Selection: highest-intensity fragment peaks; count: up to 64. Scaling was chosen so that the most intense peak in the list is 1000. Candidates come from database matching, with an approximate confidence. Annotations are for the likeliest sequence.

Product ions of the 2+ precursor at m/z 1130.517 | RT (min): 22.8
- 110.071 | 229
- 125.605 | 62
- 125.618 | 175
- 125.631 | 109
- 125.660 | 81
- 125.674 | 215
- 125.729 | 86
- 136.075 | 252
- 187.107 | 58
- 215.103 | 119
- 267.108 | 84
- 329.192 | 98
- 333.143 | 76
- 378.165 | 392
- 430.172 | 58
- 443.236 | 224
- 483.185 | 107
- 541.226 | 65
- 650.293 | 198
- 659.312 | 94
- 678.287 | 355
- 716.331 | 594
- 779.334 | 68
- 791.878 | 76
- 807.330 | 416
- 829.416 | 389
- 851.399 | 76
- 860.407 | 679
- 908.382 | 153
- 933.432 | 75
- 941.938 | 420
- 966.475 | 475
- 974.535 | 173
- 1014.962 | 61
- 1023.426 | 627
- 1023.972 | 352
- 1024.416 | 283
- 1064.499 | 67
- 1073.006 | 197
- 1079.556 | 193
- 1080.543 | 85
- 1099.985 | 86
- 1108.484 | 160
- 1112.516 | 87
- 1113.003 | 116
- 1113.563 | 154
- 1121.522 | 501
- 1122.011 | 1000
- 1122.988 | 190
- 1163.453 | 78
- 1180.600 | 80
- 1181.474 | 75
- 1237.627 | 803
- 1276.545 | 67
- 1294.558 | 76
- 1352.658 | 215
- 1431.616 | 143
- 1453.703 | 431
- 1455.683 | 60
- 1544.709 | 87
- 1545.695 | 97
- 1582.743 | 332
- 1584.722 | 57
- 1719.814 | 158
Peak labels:
ion	m/z
imm. H	110.071
imm. Y	136.075
a2	187.107
b2	215.103
internal HE	267.108
y3	329.192
b3	378.165
internal YHE	430.172
y4	443.236
internal HETD	483.185
b4	541.226
a5	650.293
y6	659.312
b5	678.287
y7	716.331
a6	779.334
y15(2+)	791.878
b6	807.330
y8	829.416
y16-H2O(2+)	851.399
y16(2+)	860.407
b7	908.382
y17-NH3(2+)	933.432
y17(2+)	941.938
y9	966.475
y18-NH3(2+)	1014.962
y19-NH3(2+)	1064.499
y19(2+)	1073.006
y10	1079.556
precursor-NH3(2+)	1122.011
b10-H2O	1163.453
y11	1180.600
b10	1181.474
y12	1237.627
b11-H2O	1276.545
b11	1294.558
y13	1352.658
b12	1431.616
y14	1453.703
b13	1544.709
y15	1582.743
y16	1719.814
Proposed sequence: DVYYHETDGTLHLGSENGPR
Match confidence: 99%
PTMs: none
Elemental formula: C97H142N28O35
Theoretical neutral mass: 2259.0192 Da
Explained intensity: 72%
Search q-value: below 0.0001
Source protein: Ig protease IdeS domain-containing protein (Amuc_0646, B2UPK6)

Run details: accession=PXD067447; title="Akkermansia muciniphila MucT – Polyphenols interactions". The origin of the sample is Akkermansia muciniphila ATCC BAA-835. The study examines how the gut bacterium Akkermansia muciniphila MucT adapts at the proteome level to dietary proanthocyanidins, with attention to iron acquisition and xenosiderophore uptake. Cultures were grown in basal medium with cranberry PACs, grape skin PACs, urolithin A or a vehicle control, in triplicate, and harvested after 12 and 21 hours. The sample: strain: MucT (ATCC BAA-835); material: cells; medium: basal medium; treatment: vehicle control; time: 21 h. Protease used: trypsin. The measurements used Orbitrap Exploris 480 as the mass spectrometer and HCD for fragmentation.